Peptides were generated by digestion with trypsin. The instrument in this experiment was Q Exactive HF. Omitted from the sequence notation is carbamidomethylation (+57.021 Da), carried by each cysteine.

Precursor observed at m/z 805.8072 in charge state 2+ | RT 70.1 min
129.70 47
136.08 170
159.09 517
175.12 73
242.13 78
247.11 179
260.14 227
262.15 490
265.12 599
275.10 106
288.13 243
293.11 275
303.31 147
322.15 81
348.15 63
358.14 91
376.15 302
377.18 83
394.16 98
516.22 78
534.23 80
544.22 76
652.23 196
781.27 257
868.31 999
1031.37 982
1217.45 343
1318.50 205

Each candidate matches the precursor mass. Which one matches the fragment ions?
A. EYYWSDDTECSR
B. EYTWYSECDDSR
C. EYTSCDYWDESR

Choose B, EYTWYSECDDSR. Tally of matched b and y ions: 4 for A, 11 for B and 6 for C.

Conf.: 0.99
Peak annotations:
ion	m/z
imm Y	136.08
imm W	159.09
y1	175.12
internal TW-28	260.14
y2	262.15
a2	265.12
b2-18	275.10
internal TW	288.13
b2	293.11
b3-18	376.15
y3	377.18
b3	394.16
y5	652.23
y6	781.27
y7	868.31
y8	1031.37
y9	1217.45
y10	1318.50